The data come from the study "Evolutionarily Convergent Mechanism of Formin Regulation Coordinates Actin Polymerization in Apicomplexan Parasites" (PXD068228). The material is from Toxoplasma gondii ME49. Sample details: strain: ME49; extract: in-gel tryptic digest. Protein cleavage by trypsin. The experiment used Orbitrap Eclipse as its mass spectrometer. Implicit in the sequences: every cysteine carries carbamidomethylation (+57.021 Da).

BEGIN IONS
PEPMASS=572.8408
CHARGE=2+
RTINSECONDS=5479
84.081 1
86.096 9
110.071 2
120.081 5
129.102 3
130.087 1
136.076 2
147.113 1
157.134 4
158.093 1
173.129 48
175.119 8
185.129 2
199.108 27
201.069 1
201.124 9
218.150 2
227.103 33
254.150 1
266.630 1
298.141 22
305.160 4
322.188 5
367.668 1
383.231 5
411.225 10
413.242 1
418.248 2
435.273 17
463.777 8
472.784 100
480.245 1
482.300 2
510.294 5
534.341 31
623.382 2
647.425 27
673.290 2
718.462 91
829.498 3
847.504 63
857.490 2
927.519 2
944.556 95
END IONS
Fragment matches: Imm-L/I = 86.096; Imm-F = 120.081; int AL-CO = 157.134; y_1-NH3 = 158.093; a_2 = 173.129; y_1 = 175.119; int AL = 185.129; int PE-CO = 199.108; b_2 = 201.124; int PE = 227.103; int PEA = 298.141; y_2-NH3 = 305.160; y_2 = 322.188; int LPEA = 411.225; int EALV = 413.242; y_3-NH3 = 418.248; y_3 = 435.273; y_8-H2O++ = 463.777; y_8++ = 472.784; b_5-H2O = 480.245; int PEALV = 510.294; y_4 = 534.341; y_5 = 647.425; y_6 = 718.462; y_7-H2O = 829.498; y_7 = 847.504; y_8 = 944.556
Top candidate: SLPEALVLFR
Reliability: almost certain, 99%
Competing matches: none close
Modifications: none
Calculated mass: 1143.6652 Da
Backbone bonds with an ion: 8 of 9
Protein's organism: Toxoplasma gondii
Order not fixed by the main ion series: S1-L2